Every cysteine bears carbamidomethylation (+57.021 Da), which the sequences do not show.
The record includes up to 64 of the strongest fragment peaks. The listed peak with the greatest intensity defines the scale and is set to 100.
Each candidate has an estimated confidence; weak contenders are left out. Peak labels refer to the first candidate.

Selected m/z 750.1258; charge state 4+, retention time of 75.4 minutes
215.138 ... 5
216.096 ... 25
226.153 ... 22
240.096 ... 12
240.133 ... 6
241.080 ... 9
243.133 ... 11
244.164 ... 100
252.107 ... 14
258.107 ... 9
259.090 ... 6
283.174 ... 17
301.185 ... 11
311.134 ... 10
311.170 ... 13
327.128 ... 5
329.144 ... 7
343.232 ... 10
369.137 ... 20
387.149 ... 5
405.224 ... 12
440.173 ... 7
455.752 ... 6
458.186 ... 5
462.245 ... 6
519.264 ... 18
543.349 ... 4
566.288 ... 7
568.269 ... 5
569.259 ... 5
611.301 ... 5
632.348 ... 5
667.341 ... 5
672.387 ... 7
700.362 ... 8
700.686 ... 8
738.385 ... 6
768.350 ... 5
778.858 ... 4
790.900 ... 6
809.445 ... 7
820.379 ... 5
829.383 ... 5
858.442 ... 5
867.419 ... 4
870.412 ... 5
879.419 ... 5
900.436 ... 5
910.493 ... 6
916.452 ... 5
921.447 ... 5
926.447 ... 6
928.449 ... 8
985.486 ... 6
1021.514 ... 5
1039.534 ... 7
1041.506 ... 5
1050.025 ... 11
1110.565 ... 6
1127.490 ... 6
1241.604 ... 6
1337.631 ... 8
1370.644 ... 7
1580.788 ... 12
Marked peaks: 244.164 [y(2) +PK], 343.232 [y(3) +V], 543.349 [y(5) +TV], 672.387 [y(6) +E], 809.445 [y(7) +H], 405.224 [y(7)++], 910.493 [y(8) +T], 455.752 [y(8)++], 1039.534 [y(9) +E], 1110.565 [y(10) +A], 1241.604 [y(11) +M], 1370.644 [y(12) +E], 1580.788 [y(14) +PI], 790.900 [y(14)++], 916.452 [y(16)++ +HN], 611.301 [y(16)+++], 1021.514 [y(18)++ +PI], 1050.025 [y(19)++ +G], 700.362 [y(19)+++], 216.096 [b(3) +AGS], 226.153 [y(2)-H2O], 1041.506 [y(19)-NH3++], 311.170 [b(4)-H2O], 569.259 [b(6)-H2O], 768.350 [b(8)-H2O], 215.138 [LE-CO internal], 240.096 [EQ-H2O internal], 241.080 [EE-H2O internal], 243.133 [LE internal], 252.107 [HN internal], 258.107 [EQ internal], 259.090 [EE internal], 311.134 [EQA-H2O internal], 329.144 [EQA internal], 369.137 [EEQ-H2O internal], 387.149 [EEQ internal], 458.186 [EEQA internal], 462.245 [PIHN internal]
First choice: AGSLEEQAIGPIHNPIEMAETHETVVPK 99%
Monoisotopic mass: 2996.4913 Da
Intensity explained: 71%
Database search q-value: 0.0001
Protein match: Methylamine utilization protein MauG (ccA1, A0A0K2G8U7)

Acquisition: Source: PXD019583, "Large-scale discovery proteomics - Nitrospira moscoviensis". Sample organism: Nitrospira moscoviensis. Sample details: run type: fraction series; strain: M-1; genome: NZ_CP011801.1; material: cells; medium: NOB mineral salts medium with nitrite; setting: membrane bioreactor, steady state; extract: soluble protein fraction, high pH reversed-phase fractionated; fraction: high pH fraction 4. Proteins were cut into peptides with trypsin. Instrument | Q Exactive.